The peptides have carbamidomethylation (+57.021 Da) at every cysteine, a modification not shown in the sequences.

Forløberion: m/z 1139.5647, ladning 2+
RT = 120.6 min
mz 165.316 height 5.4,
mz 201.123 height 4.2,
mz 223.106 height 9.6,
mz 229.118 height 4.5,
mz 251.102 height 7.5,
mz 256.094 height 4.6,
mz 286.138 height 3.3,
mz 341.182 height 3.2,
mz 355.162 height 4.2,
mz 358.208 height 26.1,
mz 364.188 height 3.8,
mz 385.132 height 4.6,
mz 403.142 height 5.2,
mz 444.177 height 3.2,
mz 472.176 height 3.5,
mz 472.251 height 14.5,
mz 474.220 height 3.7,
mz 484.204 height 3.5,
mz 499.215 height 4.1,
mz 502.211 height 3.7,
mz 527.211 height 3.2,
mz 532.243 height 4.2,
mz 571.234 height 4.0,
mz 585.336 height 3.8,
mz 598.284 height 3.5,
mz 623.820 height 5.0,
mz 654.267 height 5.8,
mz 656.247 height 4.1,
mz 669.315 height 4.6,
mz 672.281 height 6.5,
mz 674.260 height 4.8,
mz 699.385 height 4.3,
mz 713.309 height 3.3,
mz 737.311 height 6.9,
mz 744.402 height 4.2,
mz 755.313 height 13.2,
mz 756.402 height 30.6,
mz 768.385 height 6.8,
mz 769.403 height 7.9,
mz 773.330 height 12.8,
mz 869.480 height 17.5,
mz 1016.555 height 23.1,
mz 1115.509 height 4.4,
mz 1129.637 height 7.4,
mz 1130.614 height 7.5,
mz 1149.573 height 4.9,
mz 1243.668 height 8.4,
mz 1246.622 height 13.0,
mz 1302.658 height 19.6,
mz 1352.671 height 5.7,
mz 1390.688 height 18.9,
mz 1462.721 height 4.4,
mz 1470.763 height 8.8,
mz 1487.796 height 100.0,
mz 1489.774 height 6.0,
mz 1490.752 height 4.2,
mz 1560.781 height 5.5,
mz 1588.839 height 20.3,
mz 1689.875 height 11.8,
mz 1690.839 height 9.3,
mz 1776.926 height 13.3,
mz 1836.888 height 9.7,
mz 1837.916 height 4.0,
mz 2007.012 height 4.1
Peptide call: VEGSESTTPFNLFIGNLNPNK (very high)
Mods: none | Calculated mass: 2277.1277 Da | Bond coverage: 15 of 20 | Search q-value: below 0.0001
Explained peaks:
1487.796: y13
756.402: y7
358.208: y3
1016.555: y9
1588.839: y14
869.480: y8
472.251: y4
1776.926: y16
773.330: b8-H2O
1689.875: y15
1470.763: y13-NH3
1243.668: y11
1129.637: y10
672.281: b7-H2O
403.142: int(EGSE)
229.118: b2
699.385: y6
744.402: y13++
355.162: b4-H2O
201.123: a2
571.234: b6-H2O
585.336: y5
474.220: a5
502.211: b5
484.204: b5-H2O
286.138: b3
341.182: y3-NH3
Likely interfering peptide: SYIEGYVPSQADVAVFEAVSGPPPADLCHALR (3+), giving b2 251.102, b3 364.188, b6 713.309, y10 1149.573, y13 1390.688, y15 1560.781, y19 2007.012

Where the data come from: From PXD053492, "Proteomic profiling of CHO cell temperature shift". Sampled organism(s): Cricetulus griseus. Experimental condition: strain: CHO-K1 (monoclonal antibody producing); material: cells; medium: SFM-II; treatment: temperature shift to 31 °C. Proteolysis: trypsin. Acquisition: HCD on Orbitrap Eclipse.